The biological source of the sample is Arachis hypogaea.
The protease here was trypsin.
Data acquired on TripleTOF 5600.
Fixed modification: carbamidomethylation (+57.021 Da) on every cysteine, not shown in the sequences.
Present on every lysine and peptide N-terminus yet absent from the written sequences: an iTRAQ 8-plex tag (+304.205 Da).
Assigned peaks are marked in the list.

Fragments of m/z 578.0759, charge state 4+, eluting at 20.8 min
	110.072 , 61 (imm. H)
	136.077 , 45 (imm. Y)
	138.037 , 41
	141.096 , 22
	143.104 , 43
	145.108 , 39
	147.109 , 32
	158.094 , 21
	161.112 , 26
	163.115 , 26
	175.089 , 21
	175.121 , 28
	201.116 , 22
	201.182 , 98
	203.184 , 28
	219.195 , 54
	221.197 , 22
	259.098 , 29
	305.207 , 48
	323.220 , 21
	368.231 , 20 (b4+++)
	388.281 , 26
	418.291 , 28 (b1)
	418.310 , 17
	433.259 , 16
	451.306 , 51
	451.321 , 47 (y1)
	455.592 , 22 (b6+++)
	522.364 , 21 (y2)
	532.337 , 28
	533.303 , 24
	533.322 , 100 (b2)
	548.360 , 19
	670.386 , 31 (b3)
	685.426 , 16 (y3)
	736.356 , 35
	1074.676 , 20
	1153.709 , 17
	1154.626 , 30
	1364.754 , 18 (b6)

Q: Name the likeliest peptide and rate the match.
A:
1) IDHKFDLM[Oxidation]YAK 99%

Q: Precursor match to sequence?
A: -11.8 ppm, based on a calculated m/z of 578.0827.

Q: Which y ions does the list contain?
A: y1, y2 and y3.

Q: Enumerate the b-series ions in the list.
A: b1, b2, b3, b4 and b6.

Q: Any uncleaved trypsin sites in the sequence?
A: 1 found, after K4.